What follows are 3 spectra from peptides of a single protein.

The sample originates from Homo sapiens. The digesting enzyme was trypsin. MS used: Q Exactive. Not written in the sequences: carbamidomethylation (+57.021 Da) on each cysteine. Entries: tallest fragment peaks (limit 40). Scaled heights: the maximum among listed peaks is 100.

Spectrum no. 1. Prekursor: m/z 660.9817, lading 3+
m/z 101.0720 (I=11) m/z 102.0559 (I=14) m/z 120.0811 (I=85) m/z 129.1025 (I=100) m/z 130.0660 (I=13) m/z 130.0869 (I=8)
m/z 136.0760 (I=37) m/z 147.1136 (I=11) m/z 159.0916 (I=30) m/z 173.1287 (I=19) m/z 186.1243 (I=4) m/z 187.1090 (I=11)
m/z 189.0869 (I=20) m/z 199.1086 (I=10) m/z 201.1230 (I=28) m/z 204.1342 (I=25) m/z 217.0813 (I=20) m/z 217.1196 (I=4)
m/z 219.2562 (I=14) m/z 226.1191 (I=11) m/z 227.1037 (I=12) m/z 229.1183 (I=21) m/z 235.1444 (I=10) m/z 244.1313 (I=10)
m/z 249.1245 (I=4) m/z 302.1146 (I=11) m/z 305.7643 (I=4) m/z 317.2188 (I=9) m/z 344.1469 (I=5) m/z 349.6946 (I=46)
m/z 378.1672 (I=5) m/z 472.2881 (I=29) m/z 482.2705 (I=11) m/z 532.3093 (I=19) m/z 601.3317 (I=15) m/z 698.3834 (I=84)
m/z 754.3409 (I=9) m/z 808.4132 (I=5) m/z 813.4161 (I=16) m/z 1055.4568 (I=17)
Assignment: DKFSEFWDLDPEVRPT [confident]
Fragment assignments: 102.0559 y1-H2O+, 120.0811 immonium F, 159.0916 immonium W, 189.0869 int SE-CO, 199.1086 y2-H2O+, 201.1230 int DL-CO, 217.0813 int SE, 217.1196 y2+, 226.1191 b2-H2O+, 227.1037 b2-NH3+, 229.1183 int DL, 244.1313 b2+, 302.1146 int WD, 344.1469 int DLD, 349.6946 y6++, 472.2881 y4+, 482.2705 int PEVR, 601.3317 y5+, 698.3834 y6+, 754.3409 b6+, 813.4161 y7+, 1055.4568 b8+

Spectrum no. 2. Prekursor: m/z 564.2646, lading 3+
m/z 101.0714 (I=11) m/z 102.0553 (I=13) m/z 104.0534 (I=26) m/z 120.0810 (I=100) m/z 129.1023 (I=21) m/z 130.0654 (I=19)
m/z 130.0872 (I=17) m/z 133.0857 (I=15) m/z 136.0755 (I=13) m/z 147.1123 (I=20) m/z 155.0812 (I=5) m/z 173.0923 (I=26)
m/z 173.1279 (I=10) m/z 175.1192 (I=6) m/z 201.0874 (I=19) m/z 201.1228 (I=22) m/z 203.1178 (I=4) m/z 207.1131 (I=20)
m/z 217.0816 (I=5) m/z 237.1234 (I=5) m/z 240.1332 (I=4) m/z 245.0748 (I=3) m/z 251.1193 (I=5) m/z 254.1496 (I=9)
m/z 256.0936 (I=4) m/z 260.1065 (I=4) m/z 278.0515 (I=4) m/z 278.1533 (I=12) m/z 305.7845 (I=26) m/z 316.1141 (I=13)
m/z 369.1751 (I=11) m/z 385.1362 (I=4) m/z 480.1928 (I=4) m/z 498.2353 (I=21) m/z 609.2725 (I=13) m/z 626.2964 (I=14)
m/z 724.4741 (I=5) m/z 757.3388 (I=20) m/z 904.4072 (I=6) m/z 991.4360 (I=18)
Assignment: AEDASLLSFMQGYMK [confident]
Fragment assignments: 101.0714 immonium Q, 102.0553 immonium E, 104.0534 immonium M, 120.0810 immonium F, 129.1023 y1-H2O+, 130.0872 y1-NH3+, 136.0755 immonium Y, 147.1123 y1+, 173.0923 a2+, 173.1279 int SL-CO, 201.0874 b2+, 201.1228 int SL, 217.0816 int ED-CO, 245.0748 int ED, 260.1065 int MQ, 278.1533 y2+, 316.1141 b3+, 480.1928 int MQGY, 498.2353 y4+, 609.2725 y5-NH3+, 626.2964 y5+, 757.3388 y6+, 904.4072 y7+, 991.4360 y8+

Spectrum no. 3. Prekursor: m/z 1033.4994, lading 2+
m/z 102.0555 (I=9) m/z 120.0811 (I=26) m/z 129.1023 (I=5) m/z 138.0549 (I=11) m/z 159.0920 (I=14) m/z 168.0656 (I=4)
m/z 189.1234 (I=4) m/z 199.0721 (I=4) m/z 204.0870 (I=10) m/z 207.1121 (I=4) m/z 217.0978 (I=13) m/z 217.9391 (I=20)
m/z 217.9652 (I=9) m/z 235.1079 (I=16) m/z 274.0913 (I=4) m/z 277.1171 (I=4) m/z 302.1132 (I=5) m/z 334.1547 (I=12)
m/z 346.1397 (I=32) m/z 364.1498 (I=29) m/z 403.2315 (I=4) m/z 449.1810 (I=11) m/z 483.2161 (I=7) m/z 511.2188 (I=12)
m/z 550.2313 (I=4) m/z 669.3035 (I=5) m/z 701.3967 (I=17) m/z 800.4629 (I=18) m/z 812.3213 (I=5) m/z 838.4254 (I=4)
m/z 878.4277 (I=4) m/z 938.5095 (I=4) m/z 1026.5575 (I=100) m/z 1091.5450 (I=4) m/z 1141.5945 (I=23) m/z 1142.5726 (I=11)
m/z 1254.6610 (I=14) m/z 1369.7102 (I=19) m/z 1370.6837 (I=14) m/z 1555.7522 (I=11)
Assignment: FSEFWDLDPEVRPTSAVA [confident]
Fragment assignments: 102.0555 immonium E, 120.0811 immonium F, 159.0920 immonium W, 189.1234 y2+, 207.1121 a2+, 217.0978 b2-H2O+, 235.1079 b2+, 277.1171 int EF, 302.1132 int WD, 334.1547 int FW, 346.1397 b3-H2O+, 364.1498 b3+, 449.1810 int FWD, 511.2188 b4+, 550.2313 int SEFW, 701.3967 y7+, 800.4629 y8+, 812.3213 b6+, 1026.5575 y10+, 1141.5945 y11+, 1254.6610 y12+, 1369.7102 y13+, 1555.7522 y14+

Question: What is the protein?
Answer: Apolipoprotein C-III (APOC3, P02656).

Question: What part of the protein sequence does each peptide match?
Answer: AEDASLLSFMQGYMK (23-37), DKFSEFWDLDPEVRPT (79-94), FSEFWDLDPEVRPTSAVA (81-98).

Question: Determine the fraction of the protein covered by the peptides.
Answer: They cover 35 of 99 residues (35%).